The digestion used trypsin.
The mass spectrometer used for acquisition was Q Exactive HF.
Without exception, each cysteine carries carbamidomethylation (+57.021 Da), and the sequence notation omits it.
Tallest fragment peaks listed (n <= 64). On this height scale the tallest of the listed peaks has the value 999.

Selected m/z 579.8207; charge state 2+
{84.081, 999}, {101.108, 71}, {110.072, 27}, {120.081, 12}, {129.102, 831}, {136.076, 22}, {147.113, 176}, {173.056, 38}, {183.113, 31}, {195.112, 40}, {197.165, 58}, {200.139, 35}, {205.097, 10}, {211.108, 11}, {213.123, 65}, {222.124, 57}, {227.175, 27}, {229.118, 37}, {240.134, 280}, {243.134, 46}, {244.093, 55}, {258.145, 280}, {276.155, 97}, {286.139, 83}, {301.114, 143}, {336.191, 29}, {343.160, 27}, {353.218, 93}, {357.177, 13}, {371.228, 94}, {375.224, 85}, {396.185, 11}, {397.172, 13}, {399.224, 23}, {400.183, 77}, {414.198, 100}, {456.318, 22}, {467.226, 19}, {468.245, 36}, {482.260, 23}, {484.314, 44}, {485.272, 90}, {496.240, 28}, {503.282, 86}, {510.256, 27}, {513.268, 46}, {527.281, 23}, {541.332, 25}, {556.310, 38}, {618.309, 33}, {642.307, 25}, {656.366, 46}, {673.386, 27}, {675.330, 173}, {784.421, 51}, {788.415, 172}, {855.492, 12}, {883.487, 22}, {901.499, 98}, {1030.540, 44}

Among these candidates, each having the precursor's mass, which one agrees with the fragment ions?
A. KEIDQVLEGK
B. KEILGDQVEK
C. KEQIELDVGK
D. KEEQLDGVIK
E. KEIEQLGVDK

Answer: B
Matched ions (b and y): 7 for A, 16 for B, 4 for C, 4 for D and 6 for E.

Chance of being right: 99%
Annotated peaks: immonium K-NH3 = 84.081 | a1 = 101.108 | y1-H2O = 129.102 | y1 = 147.113 | b2-H2O = 240.134 | b2 = 258.145 | y2 = 276.155 | internal LGD = 286.139 | internal GDQ = 301.114 | internal DQV = 343.160 | b3-H2O = 353.218 | internal QVE = 357.177 | b3 = 371.228 | y3 = 375.224 | internal ILGD = 399.224 | internal GDQV = 400.183 | internal LGDQ = 414.198 | a4 = 456.318 | b4 = 484.314 | y4-H2O = 485.272 | y4 = 503.282 | b5 = 541.332 | y5 = 618.309 | b6 = 656.366 | y6 = 675.330 | b7 = 784.421 | y7 = 788.415 | a8 = 855.492 | b8 = 883.487 | y8 = 901.499 | y9 = 1030.540